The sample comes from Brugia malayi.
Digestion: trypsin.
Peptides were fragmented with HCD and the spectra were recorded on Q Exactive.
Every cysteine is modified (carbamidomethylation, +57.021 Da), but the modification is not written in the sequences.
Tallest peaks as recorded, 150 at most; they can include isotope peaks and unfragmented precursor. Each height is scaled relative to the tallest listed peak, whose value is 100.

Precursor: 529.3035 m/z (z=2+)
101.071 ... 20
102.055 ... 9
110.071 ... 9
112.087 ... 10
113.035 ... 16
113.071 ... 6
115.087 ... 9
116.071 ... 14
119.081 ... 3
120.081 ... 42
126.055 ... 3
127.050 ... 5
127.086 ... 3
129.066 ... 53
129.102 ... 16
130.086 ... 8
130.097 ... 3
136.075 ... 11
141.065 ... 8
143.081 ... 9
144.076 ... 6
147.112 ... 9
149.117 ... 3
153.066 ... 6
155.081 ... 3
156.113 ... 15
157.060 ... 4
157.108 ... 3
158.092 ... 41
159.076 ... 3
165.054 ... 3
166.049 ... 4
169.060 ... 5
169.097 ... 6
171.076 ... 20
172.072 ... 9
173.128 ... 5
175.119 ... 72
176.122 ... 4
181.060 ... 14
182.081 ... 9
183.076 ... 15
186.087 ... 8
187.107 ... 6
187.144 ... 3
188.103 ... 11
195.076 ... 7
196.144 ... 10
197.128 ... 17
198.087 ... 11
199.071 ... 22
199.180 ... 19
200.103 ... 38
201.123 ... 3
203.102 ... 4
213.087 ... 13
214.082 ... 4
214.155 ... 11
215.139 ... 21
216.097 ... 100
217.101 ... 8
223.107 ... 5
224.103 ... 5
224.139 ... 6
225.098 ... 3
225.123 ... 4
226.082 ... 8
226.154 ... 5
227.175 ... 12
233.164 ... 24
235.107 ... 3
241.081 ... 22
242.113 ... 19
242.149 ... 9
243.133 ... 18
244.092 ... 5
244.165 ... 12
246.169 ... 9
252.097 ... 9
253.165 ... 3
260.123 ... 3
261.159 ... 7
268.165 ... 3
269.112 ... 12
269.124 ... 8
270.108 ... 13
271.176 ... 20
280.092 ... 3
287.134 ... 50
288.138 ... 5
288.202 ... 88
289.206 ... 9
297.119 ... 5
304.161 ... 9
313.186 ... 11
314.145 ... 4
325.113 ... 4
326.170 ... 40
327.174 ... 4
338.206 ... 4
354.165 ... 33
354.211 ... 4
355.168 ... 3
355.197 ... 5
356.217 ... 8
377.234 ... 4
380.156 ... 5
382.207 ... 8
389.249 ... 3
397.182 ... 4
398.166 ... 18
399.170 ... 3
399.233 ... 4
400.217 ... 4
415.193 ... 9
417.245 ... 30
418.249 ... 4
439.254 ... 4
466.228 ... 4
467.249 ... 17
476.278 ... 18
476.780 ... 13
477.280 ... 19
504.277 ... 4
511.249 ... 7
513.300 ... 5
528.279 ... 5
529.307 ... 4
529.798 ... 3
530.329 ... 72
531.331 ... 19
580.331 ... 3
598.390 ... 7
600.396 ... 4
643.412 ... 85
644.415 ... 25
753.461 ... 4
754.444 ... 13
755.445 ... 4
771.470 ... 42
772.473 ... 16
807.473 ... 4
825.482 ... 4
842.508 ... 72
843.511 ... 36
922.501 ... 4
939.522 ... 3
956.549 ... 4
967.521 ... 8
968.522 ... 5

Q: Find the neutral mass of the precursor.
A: 1056.592 Da, obtained as 2 × (m/z − 1.00728).

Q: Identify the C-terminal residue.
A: R (arginine).

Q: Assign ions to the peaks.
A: 101.07 Imm-Q, 102.06 Imm-E, 112.09 Imm-R-NH3, 157.11 y1-H2O, 158.09 y1-NH3, 175.12 y1, 176.12 y1 M+1, 186.09 internal-NA, 188.10 a2, 198.09 b2-H2O, 199.07 b2-NH3, 199.18 internal-II-CO, 200.10 internal-AQ, 214.16 internal-QI-CO, 215.14 internal-IE-CO, 216.10 b2, 217.10 b2 M+1, 225.12 internal-IE-H2O, 227.18 internal-II, 242.15 internal-QI, 243.13 internal-IE, 269.12 b3-H2O, 270.11 b3-NH3, 271.18 y2-NH3, 287.13 b3, 288.14 b3 M+1, 288.20 y2, 289.21 y2 M+1, 313.19 internal-AQI, 314.15 internal-NAQ, 338.21 internal-IIE-H2O, 356.22 internal-IIE, 377.23 y6-H2O++, 397.18 b4-H2O, 398.17 b4-NH3, 399.17 b4-NH3 M+1, 399.23 y3-H2O, 400.22 y3-NH3, 415.19 b4, 417.25 y3, 418.25 y3 M+1, 511.25 b5-NH3, 513.30 y4-NH3, 643.41 y5, 644.42 y5 M+1, 753.46 y6-H2O, 754.44 y6-NH3, 755.45 y6-NH3 M+1, 771.47 y6, 772.47 y6 M+1, 825.48 y7-NH3, 842.51 y7, 843.51 y7 M+1, 939.52 y8-NH3, 956.55 y8

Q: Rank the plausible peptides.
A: TNAQIIELR 0.99

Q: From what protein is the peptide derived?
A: Annexin (Bma-nex-2, A0A4E9FUF6), residues 352 to 360.